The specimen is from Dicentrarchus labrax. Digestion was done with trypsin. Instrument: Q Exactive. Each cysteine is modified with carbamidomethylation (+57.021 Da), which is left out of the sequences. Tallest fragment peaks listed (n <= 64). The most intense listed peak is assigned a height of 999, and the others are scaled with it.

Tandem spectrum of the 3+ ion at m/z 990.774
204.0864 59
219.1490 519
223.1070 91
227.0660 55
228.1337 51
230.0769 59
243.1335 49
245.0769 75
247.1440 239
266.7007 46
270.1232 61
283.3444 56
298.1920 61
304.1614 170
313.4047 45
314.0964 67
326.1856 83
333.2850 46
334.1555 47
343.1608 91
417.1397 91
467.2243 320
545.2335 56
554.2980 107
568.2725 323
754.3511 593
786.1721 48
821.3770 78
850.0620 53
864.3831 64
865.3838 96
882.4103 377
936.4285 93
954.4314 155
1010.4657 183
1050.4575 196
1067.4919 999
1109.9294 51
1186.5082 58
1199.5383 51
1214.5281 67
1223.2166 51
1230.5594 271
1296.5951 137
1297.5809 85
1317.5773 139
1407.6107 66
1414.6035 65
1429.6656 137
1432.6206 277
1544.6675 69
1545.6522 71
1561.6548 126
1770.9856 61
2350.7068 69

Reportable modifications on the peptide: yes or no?
No.

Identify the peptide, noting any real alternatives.
- VFWDDKYINDLEDSYGQQWTYER	90%

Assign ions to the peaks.
* 219.1490 = a2
* 227.0660 = internal ED-H2O
* 228.1337 = internal IN
* 230.0769 = internal ND
* 243.1335 = internal LE
* 245.0769 = internal ED
* 247.1440 = b2
* 304.1614 = y2
* 334.1555 = internal FW
* 343.1608 = internal IND
* 417.1397 = internal WDD
* 467.2243 = y3
* 545.2335 = internal WDDK
* 568.2725 = y4
* 754.3511 = y5
* 865.3838 = y6-NH3
* 882.4103 = y6
* 936.4285 = b7-H2O
* 954.4314 = b7
* 1010.4657 = y7
* 1050.4575 = y8-NH3
* 1067.4919 = y8
* 1230.5594 = y9
* 1296.5951 = b10
* 1317.5773 = y10
* 1414.6035 = y11-H2O
* 1432.6206 = y11
* 1561.6548 = y12

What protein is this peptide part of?
Sodium/potassium-transporting ATPase subunit alpha (A0A0H4U807), residues 890 to 912; number of other genes with the same peptide: 1.

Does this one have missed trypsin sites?
1 (after K6).

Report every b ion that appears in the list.
b2, b7 and b10.